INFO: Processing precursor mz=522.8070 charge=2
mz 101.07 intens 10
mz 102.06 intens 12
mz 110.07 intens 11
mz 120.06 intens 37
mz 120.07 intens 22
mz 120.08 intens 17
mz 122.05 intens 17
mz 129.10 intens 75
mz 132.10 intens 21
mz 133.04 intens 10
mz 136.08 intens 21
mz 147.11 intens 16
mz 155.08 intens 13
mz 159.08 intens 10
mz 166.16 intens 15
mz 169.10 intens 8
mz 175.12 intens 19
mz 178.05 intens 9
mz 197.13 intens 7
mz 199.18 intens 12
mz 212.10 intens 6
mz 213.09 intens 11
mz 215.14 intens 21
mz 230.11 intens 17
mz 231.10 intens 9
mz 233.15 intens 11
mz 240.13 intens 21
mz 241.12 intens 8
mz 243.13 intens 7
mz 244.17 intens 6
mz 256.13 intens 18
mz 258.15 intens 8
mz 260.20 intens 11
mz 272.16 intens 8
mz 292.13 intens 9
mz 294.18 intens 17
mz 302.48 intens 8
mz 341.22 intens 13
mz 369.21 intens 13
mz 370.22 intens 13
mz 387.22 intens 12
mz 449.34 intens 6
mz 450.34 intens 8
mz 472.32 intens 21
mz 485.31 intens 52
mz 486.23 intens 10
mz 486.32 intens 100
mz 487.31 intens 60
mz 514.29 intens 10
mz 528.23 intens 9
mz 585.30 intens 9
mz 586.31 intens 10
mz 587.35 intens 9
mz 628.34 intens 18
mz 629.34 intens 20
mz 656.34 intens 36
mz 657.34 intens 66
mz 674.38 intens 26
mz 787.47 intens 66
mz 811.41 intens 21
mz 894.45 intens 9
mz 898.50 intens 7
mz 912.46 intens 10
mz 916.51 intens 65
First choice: KELSDIALR (prob. 0.99)
Modified residues: none
Chemical formula: C45H81N13O15
Calculated mass: 1043.5975 Da
Bonds covered: 6 of 8
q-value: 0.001
Neutral mass: 1043.599 Da
Fragment ions: 175.12 (y_1), 472.32 (y_4), 587.35 (y_5), 294.18 (y_5^2), 674.38 (y_6), 787.47 (y_7), 916.51 (y_8), 258.15 (b_2), 898.50 (y_8-H2O), 240.13 (b_2-H2O), 241.12 (b_2-NH3), 514.29 (parent-NH3^2), 102.06 (immonium E)

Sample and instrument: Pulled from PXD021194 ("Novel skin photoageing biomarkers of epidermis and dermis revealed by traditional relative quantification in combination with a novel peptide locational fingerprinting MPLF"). The biological source of the sample is Homo sapiens. For digestion, trypsin was used. The data come from Q Exactive.